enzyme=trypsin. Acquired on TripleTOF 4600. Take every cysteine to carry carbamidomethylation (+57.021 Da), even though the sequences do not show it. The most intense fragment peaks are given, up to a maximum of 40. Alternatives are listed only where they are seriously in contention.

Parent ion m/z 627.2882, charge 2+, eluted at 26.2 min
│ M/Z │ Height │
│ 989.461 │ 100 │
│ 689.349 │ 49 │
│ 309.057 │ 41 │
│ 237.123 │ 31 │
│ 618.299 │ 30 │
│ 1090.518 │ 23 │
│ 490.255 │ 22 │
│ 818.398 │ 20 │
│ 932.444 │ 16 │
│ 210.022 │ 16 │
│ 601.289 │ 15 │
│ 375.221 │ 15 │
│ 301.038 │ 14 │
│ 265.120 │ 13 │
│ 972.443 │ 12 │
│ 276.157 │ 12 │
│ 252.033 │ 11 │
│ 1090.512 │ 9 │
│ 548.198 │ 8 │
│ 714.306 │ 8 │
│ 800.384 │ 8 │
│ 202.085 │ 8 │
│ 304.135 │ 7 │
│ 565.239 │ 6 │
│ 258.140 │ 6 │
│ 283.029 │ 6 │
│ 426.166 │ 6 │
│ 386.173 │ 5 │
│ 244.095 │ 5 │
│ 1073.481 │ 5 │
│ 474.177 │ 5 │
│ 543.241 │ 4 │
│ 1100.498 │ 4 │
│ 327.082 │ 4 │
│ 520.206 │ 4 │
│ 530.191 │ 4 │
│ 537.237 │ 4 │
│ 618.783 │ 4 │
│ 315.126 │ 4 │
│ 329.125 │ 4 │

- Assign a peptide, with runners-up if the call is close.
  YTGNEAQDVEK (prob. 0.99)

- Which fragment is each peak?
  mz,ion
276.157,y2
375.221,y3
490.255,y4
689.349,y6
818.398,y7
932.444,y8
989.461,y9
1090.512,y10
265.120,b2
565.239,b5
601.289,y5-17
800.384,y7-18
972.443,y9-17
1073.481,y10-17
537.237,y10-17^2+
304.135,b3-18
548.198,b5-17
237.123,a2
618.783,parent-17^2+
244.095,internal NE

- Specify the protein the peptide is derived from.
  NADH dehydrogenase [ubiquinone] 1 alpha subcomplex subunit 10, mitochondrial (ndufa10.L, A0A8J1LSD2), residues 308 to 318.

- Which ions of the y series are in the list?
  y2, y3, y4, y6, y7, y8, y9 and y10.

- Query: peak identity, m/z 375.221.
  The annotation at m/z 375.221 is y3, which stands for the last 3 residues (VEK), charge 1+.

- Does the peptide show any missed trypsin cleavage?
  No missed sites.